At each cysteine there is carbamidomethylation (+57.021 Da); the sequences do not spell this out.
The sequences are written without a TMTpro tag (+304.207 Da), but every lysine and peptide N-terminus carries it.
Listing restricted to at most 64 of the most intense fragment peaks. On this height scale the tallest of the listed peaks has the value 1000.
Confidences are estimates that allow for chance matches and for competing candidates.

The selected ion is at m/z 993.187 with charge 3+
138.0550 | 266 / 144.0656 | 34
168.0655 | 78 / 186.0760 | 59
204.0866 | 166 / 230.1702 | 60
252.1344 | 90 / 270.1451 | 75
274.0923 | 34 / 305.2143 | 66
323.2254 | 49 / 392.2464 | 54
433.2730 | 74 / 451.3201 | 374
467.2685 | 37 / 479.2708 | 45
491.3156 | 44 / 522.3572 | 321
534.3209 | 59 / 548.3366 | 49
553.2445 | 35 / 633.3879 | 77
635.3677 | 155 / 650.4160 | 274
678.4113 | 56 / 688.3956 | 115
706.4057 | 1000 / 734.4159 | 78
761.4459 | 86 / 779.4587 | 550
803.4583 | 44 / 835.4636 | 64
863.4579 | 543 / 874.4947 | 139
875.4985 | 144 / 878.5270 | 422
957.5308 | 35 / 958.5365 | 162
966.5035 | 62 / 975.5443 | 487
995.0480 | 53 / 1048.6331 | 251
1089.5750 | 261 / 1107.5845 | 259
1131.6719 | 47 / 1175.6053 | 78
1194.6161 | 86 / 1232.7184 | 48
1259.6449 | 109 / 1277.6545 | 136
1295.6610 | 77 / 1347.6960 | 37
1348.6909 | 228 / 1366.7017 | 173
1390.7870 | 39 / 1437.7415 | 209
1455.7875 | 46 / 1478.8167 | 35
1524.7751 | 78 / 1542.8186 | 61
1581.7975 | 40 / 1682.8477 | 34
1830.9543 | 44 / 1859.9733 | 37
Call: QTTAPATMSTAASGTTM(ox)GLVEQAK
Estimated probability: 99%
Mods: oxidation on M17
Calculated monoisotopic mass: 2976.5393 Da
Intensity explained: 57%
Bonds covered: 13 of 23
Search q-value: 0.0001
Neutral mass: 2976.539 Da
Order not fixed by the main ion series: M8-M17, G18-L19
Identified fragments:
252.1344  internal TAP-H2O
270.1451  internal TAP
305.2143  cleaved tag
433.2730  b1
451.3201  y1
522.3572  y2
534.3209  b2
633.3879  y3-NH3
635.3677  b3
650.4160  y3
678.4113  a4
688.3956  b4-H2O
706.4057  b4
761.4459  y4-H2O
779.4587  y4
803.4583  b5
874.4947  b6
875.4985  b6 isotope
878.5270  y5
957.5308  b7-H2O
975.5443  b7
1048.6331  y7
1131.6719  y8-CH4SO
1175.6053  b9-H2O
1232.7184  y9-CH4SO
1347.6960  b11-H2O
1390.7870  y11-CH4SO

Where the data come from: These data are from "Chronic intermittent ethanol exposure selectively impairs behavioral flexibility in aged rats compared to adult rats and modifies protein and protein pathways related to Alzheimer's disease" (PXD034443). Biological source: Rattus norvegicus. Sample details: material: hippocampus; time: aged (70 weeks old at start); tmt mix: ethanol gavage and water gavage rats; fraction: 3. The digesting enzyme was trypsin. The spectra were recorded on Q Exactive HF.